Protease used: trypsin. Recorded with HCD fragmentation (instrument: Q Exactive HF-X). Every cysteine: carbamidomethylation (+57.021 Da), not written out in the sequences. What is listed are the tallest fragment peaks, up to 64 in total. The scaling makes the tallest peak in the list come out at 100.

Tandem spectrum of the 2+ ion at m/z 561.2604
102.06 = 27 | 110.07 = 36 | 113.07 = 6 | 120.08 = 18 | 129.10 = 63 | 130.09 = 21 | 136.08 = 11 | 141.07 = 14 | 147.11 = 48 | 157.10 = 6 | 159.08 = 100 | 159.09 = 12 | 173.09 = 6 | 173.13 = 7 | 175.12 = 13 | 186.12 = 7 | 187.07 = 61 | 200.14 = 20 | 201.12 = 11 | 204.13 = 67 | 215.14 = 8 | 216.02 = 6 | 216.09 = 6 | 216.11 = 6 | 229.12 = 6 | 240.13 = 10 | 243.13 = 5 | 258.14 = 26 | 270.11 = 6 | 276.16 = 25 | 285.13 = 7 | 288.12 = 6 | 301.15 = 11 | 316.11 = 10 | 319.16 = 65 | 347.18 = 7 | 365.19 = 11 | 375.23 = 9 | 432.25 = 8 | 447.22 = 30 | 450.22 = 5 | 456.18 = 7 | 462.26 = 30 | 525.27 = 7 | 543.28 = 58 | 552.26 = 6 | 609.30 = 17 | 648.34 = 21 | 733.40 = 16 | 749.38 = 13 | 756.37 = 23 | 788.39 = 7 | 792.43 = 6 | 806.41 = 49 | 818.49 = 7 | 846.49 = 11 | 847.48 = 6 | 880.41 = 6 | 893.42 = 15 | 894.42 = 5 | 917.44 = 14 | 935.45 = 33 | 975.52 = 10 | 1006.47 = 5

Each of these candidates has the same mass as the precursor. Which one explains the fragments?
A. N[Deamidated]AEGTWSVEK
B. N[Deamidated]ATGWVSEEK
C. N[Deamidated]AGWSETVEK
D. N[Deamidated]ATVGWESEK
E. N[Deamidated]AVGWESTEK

Answer: A

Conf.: 98%
Peaks accounted for:
immonium E 102.06
y1-H2O 129.10
y1-NH3 130.09
y1 147.11
a2 159.08
immonium W 159.09
b2 187.07
int. VE-CO 201.12
int. VE 229.12
y2-H2O 258.14
y2 276.16
a3 288.12
b3 316.11
y3 375.23
b5-H2O 456.18
y4 462.26
y5 648.34
y6 749.38
y7-H2O 788.39
y7 806.41
y8-H2O 917.44
y8 935.45